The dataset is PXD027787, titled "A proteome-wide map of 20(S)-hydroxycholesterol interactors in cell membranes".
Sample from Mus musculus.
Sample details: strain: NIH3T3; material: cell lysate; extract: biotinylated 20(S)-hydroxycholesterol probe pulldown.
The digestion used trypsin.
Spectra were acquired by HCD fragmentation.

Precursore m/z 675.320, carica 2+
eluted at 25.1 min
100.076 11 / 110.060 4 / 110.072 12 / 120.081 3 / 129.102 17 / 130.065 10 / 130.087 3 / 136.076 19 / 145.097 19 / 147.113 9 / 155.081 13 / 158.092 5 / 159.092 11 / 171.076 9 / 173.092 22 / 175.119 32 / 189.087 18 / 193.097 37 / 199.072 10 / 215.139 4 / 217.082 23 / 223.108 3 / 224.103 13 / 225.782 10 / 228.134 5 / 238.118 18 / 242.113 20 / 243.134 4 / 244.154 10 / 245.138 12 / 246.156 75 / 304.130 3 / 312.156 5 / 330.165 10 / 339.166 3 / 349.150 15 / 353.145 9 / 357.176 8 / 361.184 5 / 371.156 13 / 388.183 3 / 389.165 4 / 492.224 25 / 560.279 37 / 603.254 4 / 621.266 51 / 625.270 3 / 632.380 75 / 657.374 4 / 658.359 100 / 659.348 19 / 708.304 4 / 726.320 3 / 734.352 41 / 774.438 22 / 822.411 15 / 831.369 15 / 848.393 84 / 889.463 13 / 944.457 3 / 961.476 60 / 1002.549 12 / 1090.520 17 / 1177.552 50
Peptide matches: {"ATSELNLEMDAR": 0.99}
Molecular formula: C54H92N16O22S; Explained intensity: 55%; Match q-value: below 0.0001; Protein: Platelet-derived growth factor receptor alpha (Pdgfra, P26618); Taxon: Mus musculus; Neutral mass: 1348.625 Da; Residues the ladder does not order: A1-T2
Matched peaks:
100.076 11 = unassigned / 110.060 4 = unassigned / 110.072 12 = unassigned / 120.081 3 = unassigned / 129.102 17 = unassigned / 130.065 10 = unassigned / 130.087 3 = unassigned / 136.076 19 = unassigned / 145.097 19 = a2 / 147.113 9 = unassigned / 155.081 13 = b2-18 / 158.092 5 = y1-17 / 159.092 11 = unassigned / 171.076 9 = internal-TS-18 / 173.092 22 = b2 / 175.119 32 = y1 / 189.087 18 = internal-TS / 193.097 37 = unassigned / 199.072 10 = internal-SE-18 / 215.139 4 = internal-EL-28 / 217.082 23 = internal-SE / 223.108 3 = unassigned / 224.103 13 = unassigned / 225.782 10 = unassigned / 228.134 5 = internal-LN / 238.118 18 = unassigned / 242.113 20 = b3-18 / 243.134 4 = internal-EL / 244.154 10 = unassigned / 245.138 12 = unassigned / 246.156 75 = y2 / 304.130 3 = unassigned / 312.156 5 = internal-SEL-18 / 330.165 10 = internal-SEL / 339.166 3 = internal-ELN-18 / 349.150 15 = unassigned / 353.145 9 = unassigned / 357.176 8 = internal-ELN / 361.184 5 = y3 / 371.156 13 = b4-18 / 388.183 3 = unassigned / 389.165 4 = b4 / 492.224 25 = y4 / 560.279 37 = unassigned / 603.254 4 = y5-18 / 621.266 51 = y5 / 625.270 3 = unassigned / 632.380 75 = unassigned / 657.374 4 = unassigned / 658.359 100 = unassigned / 659.348 19 = unassigned / 708.304 4 = unassigned / 726.320 3 = unassigned / 734.352 41 = y6 / 774.438 22 = unassigned / 822.411 15 = unassigned / 831.369 15 = y7-17 / 848.393 84 = y7 / 889.463 13 = unassigned / 944.457 3 = y8-17 / 961.476 60 = y8 / 1002.549 12 = unassigned / 1090.520 17 = y9 / 1177.552 50 = y10